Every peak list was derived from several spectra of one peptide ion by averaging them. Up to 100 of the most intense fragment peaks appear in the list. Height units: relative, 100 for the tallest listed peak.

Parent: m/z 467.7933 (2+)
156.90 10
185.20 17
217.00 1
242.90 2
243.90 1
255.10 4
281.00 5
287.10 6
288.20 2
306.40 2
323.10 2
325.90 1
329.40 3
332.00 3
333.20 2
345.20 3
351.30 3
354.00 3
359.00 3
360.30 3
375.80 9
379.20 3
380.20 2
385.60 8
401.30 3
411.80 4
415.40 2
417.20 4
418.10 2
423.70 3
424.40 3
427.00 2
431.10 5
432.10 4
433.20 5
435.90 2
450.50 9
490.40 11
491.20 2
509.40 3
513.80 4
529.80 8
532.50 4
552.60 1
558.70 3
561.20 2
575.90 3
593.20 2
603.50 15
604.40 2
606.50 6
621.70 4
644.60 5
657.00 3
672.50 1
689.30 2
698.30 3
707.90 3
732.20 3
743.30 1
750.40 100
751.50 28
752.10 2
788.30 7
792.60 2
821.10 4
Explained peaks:
156.90  a2
185.20  b2
375.80  y6 2+
490.40  y4
491.20  y4 M+1
603.50  y5
604.40  y5 M+1
689.30  b6
750.40  y6
751.50  y6 M+1
Candidates:
  LAFLMLVK: very high
Formula: C46H79N9O9S; Theoretical neutral mass: 933.5721 Da; Explained intensity: 52%; Bond coverage: 4 of 7; Source protein: Uncharacterized protein C18B11.06 (SPAC18B11.06, Q09713); Residues: 43-50; Order not shown by the fragments: L1-A2, M5-L6, V7-K8

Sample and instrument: The sample originates from Schizosaccharomyces pombe. The technique used to fragment the peptides was CID. MS2 resolution: low (0.5 m/z tolerance).